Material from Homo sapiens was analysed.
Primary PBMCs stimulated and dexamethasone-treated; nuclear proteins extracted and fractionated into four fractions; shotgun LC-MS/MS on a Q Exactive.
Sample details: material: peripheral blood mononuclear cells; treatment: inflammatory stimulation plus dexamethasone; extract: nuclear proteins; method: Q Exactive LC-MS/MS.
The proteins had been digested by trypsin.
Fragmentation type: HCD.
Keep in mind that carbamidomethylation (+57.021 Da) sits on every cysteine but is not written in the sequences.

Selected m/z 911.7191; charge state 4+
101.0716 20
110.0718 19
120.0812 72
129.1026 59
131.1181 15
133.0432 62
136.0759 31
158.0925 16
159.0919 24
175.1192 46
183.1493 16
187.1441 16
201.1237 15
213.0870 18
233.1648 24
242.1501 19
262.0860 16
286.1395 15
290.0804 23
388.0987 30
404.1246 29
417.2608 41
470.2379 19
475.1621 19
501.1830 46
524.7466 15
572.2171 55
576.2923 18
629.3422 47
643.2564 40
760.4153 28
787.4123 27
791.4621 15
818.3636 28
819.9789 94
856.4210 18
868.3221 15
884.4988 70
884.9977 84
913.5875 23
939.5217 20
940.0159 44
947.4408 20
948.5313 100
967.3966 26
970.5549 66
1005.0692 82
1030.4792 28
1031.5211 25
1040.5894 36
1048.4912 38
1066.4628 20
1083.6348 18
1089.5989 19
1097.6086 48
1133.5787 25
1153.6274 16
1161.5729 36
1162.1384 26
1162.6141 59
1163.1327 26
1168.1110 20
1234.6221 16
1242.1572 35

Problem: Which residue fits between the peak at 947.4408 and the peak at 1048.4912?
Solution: Delta = 101.0504; match: threonine (T) (residue mass 101.0477).

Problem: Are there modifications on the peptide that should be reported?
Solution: No, none.

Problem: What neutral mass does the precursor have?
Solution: 3642.847 Da; that is (m/z − 1.00728) times 4.

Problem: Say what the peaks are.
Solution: 175.1192 y1 | 576.2923 y4 | 760.4153 y6 | 970.5549 y8 | 1083.6348 y9 | 791.4621 y13²⁺ | 819.9789 y14²⁺ | 884.4988 y15²⁺ | 948.5313 y16²⁺ | 1005.0692 y17²⁺ | 1040.5894 y18²⁺ | 1097.6086 y19²⁺ | 1162.1384 y20²⁺ | 1242.1572 y21²⁺ | 417.2608 b3 | 629.3422 b5 | 787.4123 b7 | 947.4408 b8 | 1048.4912 b9 | 524.7466 b9²⁺ | 1161.5729 b10 | 818.3636 b14²⁺ | 158.0925 y1-NH3 | 939.5217 y16-H2O²⁺ | 940.0159 y16-NH3²⁺ | 1153.6274 y20-NH3²⁺ | 1030.4792 b9-H2O | 233.1648 a2 | 1133.5787 a10 | 213.0870 int. PD | 242.1501 int. LQ | 262.0860 int. TC | 290.0804 int. CE | 404.1246 int. CEN | 475.1621 int. CENA | 101.0716 imm(Q) | 120.0812 imm(F) | 133.0432 imm(C(cam)) | 159.0919 imm(W) | 884.9977 y15²⁺ 13C

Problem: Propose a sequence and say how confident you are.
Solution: FLRPDGTCTLCENALQEGTLQRLPLALTNWR
Confidence in the match: near certain